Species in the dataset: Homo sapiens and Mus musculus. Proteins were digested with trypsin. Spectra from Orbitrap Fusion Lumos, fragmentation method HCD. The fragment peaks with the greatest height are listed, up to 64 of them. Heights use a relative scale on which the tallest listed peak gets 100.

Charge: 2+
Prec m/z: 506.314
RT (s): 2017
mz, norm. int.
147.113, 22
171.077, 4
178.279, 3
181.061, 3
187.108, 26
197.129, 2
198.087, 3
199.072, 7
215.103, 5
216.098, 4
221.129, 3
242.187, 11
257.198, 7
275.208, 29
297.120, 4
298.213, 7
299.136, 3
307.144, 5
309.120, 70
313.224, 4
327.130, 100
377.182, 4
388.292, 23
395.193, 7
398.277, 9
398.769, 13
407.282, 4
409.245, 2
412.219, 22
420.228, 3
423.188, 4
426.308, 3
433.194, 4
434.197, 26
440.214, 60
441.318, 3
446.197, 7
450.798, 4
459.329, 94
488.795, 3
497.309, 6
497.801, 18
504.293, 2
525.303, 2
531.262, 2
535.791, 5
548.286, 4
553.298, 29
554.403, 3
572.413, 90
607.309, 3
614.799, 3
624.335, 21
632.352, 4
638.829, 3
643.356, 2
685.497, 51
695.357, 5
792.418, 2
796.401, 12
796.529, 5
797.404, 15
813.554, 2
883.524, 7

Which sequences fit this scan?
1. (pyro)-QSQLLALKK | 99%

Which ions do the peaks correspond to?
327.130 b3; 459.329 y4; 572.413 y5; 309.120 b3-H2O; 440.214 b4; 685.497 y6; 275.208 y2; 553.298 b5; 388.292 y3; 147.113 y1; 412.219 a4; 624.335 b6; 497.801 prec-NH3++; 398.769 y7-NH3++; 242.187 internal LK; 298.213 internal LLA; 257.198 y2-H2O; 199.072 b2; 497.309 prec-H2O++; 796.529 y7-NH3; 171.077 a2; 407.282 y7++; 423.188 b4-NH3; 450.798 y8++; 216.098 internal SQ; 313.224 internal ALK; 426.308 internal LALK; 198.087 internal SQ-H2O; 441.318 y4-H2O; 607.309 b6-NH3; 181.061 b2-H2O; 299.136 a3; 813.554 y7; 525.303 a5
Probable second peptide in the scan: DVTFQLC(cam)K, 2+, precursor 505.75. Ions: 215.103 b2; 307.144 y2; 420.228 y3; 548.286 y4; 695.357 y5; 796.401 y6